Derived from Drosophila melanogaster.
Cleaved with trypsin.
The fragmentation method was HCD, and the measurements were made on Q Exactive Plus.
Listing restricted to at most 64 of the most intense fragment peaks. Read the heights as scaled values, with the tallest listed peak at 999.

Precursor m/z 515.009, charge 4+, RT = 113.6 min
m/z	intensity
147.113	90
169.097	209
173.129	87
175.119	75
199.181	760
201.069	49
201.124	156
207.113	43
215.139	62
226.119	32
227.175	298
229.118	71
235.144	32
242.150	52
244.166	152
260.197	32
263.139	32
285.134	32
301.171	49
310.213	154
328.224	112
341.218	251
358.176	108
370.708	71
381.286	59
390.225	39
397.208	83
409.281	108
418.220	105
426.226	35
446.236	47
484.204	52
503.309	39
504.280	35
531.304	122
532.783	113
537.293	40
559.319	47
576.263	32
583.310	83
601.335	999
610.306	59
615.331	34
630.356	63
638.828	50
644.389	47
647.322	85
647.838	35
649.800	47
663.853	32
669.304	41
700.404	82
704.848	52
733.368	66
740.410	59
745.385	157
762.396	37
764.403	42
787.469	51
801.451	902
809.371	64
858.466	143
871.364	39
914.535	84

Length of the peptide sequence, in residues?
It has 17 residues.

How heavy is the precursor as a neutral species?
Computed: 2056.007 Da. Method: (m/z − 1.00728) × 4.

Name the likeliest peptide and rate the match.
#1 VEDKGNC(+125.05)IYAVHYVPPK	very strong, 99%

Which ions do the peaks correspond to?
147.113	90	y1
169.097	209	?
173.129	87	?
175.119	75	?
199.181	760	?
201.069	49	?
201.124	156	a2
207.113	43	?
215.139	62	?
226.119	32	?
227.175	298	?
229.118	71	b2
235.144	32	?
242.150	52	?
244.166	152	y2
260.197	32	?
263.139	32	?
285.134	32	?
301.171	49	?
310.213	154	?
328.224	112	?
341.218	251	y3
358.176	108	?
370.708	71	y6 2+
381.286	59	?
390.225	39	?
397.208	83	?
409.281	108	?
418.220	105	?
426.226	35	?
446.236	47	?
484.204	52	?
503.309	39	?
504.280	35	?
531.304	122	?
532.783	113	?
537.293	40	y9 2+
559.319	47	?
576.263	32	?
583.310	83	?
601.335	999	?
610.306	59	y15 3+
615.331	34	?
630.356	63	?
638.828	50	?
644.389	47	?
647.322	85	?
647.838	35	?
649.800	47	?
663.853	32	?
669.304	41	?
700.404	82	?
704.848	52	?
733.368	66	?
740.410	59	y6
745.385	157	?
762.396	37	?
764.403	42	?
787.469	51	?
801.451	902	?
809.371	64	b13 2+
858.466	143	?
871.364	39	b7
914.535	84	?